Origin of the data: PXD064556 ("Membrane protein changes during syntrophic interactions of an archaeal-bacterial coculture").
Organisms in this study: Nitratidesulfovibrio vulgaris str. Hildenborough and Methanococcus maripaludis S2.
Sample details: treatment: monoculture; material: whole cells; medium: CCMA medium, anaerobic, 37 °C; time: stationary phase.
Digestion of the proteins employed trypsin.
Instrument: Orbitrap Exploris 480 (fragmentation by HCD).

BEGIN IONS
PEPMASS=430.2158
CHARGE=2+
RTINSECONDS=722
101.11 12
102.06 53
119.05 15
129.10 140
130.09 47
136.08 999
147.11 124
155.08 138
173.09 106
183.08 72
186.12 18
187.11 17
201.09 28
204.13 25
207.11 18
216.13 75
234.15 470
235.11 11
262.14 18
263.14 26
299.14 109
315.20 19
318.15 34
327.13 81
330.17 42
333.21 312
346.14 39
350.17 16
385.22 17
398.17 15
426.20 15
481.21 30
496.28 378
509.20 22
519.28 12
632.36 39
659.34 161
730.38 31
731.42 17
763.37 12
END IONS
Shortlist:
#1 EAYYVSK | 0.99
Formula: C40H58N8O13; Mass error: +5.5 ppm; Backbone bonds with an ion: 6 of 6; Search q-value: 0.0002; Protein match: Type 2 DNA topoisomerase 6 subunit A (top6A, Q6LXB5); Position in protein: 149-155; Measured neutral mass: 858.417 Da; Order not fixed by the main ion series: none
Marked peaks: 101.11 is Imm-K; 102.06 is a1; 129.10 is y1-18; 130.09 is y1-17; 136.08 is Imm-Y; 147.11 is y1; 173.09 is a2; 183.08 is b2-18; 187.11 is int. VS; 201.09 is b2; 207.11 is int. AY-28; 216.13 is y2-18; 234.15 is y2; 235.11 is int. AY; 263.14 is int. YV; 299.14 is int. YY-28; 315.20 is y3-18; 327.13 is int. YY; 330.17 is y5(2+); 333.21 is y3; 346.14 is b3-18; 350.17 is int. YVS; 398.17 is int. AYY; 426.20 is int. YYV; 496.28 is y4; 509.20 is b4-18; 659.34 is y5; 730.38 is y6